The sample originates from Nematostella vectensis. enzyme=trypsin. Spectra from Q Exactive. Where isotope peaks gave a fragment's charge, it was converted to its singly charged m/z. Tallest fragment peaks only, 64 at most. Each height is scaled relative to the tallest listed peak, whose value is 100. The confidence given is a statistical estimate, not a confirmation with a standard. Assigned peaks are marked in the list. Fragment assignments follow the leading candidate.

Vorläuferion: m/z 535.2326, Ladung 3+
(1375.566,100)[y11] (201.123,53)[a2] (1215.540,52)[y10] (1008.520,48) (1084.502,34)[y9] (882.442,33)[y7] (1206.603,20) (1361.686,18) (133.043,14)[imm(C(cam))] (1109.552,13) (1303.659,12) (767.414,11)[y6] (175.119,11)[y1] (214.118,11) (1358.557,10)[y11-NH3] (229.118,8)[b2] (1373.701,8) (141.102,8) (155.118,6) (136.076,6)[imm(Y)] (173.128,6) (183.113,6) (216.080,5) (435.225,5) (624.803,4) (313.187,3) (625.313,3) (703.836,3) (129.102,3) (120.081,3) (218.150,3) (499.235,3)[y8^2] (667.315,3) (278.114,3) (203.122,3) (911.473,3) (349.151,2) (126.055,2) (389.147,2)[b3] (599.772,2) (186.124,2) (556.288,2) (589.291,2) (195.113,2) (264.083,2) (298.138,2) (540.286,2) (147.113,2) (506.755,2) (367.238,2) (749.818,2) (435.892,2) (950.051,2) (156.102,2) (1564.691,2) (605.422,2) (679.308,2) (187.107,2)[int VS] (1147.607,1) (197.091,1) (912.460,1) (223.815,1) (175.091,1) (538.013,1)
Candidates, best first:
1) DLC[Carbamidomethyl]MSDDRVSSYR [high, 99%]
Mods: carbamidomethylation on C3 | Intensity explained: 58% | Bonds covered: 7 of 12 | Source protein: Uncharacterized protein (NEMVEDRAFT_v1g208016, A7S7J3) | Protein positions: 607-619 | Precursor neutral mass: 1602.676 Da | Order not shown by the fragments: D1-L2, R8-Y12